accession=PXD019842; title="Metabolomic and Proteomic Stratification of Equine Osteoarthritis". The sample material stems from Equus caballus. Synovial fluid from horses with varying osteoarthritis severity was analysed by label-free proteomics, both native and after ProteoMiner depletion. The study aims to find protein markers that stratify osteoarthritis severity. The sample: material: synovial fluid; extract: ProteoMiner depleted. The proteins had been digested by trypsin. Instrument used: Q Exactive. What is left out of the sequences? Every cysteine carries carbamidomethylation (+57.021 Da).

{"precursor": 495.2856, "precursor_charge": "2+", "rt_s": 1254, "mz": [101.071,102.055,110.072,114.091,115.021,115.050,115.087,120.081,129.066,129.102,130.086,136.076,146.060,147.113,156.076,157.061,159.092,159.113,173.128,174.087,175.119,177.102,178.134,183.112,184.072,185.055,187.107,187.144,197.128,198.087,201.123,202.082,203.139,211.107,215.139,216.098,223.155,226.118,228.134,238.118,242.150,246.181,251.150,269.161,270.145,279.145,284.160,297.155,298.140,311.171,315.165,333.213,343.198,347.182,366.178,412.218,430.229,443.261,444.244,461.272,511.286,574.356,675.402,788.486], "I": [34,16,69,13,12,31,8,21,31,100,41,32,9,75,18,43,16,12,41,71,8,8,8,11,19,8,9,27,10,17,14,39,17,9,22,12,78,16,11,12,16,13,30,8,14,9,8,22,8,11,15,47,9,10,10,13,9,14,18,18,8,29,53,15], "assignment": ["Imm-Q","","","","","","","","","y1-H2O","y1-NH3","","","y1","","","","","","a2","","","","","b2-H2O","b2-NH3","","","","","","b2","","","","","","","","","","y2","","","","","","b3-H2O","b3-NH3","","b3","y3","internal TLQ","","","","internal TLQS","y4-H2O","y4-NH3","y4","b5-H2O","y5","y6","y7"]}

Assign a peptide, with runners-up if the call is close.
#1 NSLTLQSVK, 0.99

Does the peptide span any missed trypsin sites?
Missed sites: 0.